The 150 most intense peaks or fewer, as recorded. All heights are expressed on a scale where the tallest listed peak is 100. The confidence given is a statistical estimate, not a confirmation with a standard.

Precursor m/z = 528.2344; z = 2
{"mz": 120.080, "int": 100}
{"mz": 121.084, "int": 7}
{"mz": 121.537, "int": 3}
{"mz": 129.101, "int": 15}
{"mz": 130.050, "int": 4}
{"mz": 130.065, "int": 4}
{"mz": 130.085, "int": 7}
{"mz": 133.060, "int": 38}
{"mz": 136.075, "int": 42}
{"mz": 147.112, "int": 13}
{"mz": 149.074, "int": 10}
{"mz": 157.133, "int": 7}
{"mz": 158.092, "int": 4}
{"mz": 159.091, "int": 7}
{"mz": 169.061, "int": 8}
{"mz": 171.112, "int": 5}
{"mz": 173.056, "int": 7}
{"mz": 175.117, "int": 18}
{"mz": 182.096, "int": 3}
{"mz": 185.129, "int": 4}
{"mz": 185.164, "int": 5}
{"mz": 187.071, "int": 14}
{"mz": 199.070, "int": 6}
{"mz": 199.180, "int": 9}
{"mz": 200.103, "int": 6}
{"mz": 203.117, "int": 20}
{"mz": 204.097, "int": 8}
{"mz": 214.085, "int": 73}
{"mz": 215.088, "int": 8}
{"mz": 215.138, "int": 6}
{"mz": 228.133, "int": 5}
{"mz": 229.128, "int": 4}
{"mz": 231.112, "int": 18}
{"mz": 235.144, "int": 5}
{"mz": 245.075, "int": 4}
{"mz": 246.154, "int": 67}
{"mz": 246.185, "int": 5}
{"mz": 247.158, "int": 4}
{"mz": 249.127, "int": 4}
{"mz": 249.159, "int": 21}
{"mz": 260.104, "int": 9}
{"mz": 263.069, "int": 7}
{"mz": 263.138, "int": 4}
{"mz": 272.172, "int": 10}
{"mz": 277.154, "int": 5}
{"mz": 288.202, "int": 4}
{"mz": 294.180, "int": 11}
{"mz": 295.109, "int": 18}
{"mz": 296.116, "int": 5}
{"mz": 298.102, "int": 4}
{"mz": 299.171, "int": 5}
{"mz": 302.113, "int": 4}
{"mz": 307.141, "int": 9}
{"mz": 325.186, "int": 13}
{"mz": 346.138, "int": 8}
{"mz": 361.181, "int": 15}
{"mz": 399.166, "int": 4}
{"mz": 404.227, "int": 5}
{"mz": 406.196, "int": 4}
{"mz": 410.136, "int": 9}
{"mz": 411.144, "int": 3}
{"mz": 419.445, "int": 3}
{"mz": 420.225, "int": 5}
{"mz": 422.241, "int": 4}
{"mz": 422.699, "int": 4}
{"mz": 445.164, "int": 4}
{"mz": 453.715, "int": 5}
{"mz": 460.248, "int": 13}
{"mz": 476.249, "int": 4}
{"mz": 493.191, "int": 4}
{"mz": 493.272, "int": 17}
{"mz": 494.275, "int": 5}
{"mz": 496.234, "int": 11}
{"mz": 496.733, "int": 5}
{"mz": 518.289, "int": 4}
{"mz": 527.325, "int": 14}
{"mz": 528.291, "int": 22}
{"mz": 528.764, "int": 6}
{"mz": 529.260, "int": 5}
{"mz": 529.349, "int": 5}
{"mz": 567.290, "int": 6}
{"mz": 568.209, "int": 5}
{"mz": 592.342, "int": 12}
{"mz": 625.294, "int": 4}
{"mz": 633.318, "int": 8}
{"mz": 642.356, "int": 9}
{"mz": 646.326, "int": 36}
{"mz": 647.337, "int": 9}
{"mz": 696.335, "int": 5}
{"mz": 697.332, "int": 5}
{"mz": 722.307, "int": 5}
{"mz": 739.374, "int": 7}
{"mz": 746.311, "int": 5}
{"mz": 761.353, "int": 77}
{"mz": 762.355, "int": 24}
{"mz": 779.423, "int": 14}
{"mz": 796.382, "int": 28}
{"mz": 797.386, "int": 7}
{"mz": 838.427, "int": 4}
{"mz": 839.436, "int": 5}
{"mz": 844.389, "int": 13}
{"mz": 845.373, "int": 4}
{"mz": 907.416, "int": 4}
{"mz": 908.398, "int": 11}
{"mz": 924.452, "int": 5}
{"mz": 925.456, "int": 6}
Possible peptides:
#1 FM[Oxidation]DWVDAR (almost certain, 99%)
Mods: oxidation on M2
Molecular formula: C47H66N12O14S
Precursor mass error: +0.0 ppm
Observed mass: 1054.454 Da
Residues whose order the peaks leave open: F1-M2
Fragment matches: 175.117 is y(1), 246.154 is y(2), 361.181 is y(3), 460.248 is y(4), 646.326 is y(5), 761.353 is y(6), 295.109 is b(2), 410.136 is b(3), 158.092 is y(1)-NH3, 229.128 is y(2)-NH3, 844.389 is y(7)-CH4SO, 231.112 is b(2)-CH4SO, 346.138 is b(3)-CH4SO, 746.311 is b(6)-CH4SO, 496.234 is prec-CH4SO²⁺, 120.080 is Imm-F, 159.091 is Imm-W, 121.084 is Imm-F M+1, 247.158 is y(2) M+1, 496.733 is prec-CH4SO²⁺ M+1, 762.355 is y(6) M+1

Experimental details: The enzyme used for digestion was trypsin. Mass spectrometer: Orbitrap Exploris 480. Fragmentation method: HCD.